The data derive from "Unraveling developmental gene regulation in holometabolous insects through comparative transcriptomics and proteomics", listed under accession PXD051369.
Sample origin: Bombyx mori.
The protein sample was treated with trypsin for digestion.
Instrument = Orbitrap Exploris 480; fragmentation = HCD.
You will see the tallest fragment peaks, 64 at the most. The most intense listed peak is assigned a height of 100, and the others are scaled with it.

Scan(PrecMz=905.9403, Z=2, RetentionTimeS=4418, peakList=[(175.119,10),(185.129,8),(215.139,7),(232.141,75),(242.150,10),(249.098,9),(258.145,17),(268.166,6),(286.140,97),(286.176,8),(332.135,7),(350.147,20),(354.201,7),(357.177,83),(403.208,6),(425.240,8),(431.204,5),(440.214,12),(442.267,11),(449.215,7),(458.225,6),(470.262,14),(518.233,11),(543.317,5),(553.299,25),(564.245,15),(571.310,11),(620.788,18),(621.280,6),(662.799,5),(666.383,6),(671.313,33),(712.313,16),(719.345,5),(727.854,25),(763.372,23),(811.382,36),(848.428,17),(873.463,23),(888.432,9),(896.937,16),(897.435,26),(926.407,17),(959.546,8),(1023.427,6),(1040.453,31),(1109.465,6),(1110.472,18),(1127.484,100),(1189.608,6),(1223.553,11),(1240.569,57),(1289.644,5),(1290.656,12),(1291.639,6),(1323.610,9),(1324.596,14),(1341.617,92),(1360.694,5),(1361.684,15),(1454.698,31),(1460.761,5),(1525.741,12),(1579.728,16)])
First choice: DGLALTLSNDVH(cam)GNDGR
ID confidence: moderate, 70%
Observed mass: 1809.866 Da
Fragment matches: 1127.484 -> y(10) | 286.140 -> b(3) | 1341.617 -> y(12) | 357.177 -> b(4) | 232.141 -> y(2) | 1240.569 -> y(11) | 811.382 -> y(7) | 671.313 -> y(12)²⁺ | 1040.453 -> y(9) | 1454.698 -> y(13) | 897.435 -> prec-H2O²⁺ iso1 | 727.854 -> y(13)²⁺ | 553.299 -> b(6)-H2O | 763.372 -> y(14)²⁺ | 620.788 -> y(11)²⁺ | 848.428 -> y(16)²⁺ | 926.407 -> y(8) | 258.145 -> a(3) | 896.937 -> prec-H2O²⁺ | 1579.728 -> b(15) | 712.313 -> y(6) | 564.245 -> y(10)²⁺ | 470.262 -> b(5) | 1324.596 -> y(12)-NH3 | 1525.741 -> y(14) | 1223.553 -> y(11)-NH3 | 571.310 -> b(6) | 442.267 -> a(5) | 518.233 -> y(5) | 242.150 -> int GLA | 175.119 -> y(1) | 1323.610 -> y(12)-H2O | 286.176 -> int ALT | 185.129 -> int LA | 215.139 -> int LT | 1109.465 -> y(10)-H2O | 268.166 -> int ALT-H2O | 666.383 -> b(7)-H2O | 1023.427 -> y(9)-NH3 | 719.345 -> y(13)-NH3²⁺ | 543.317 -> a(6) | 662.799 -> y(12)-NH3²⁺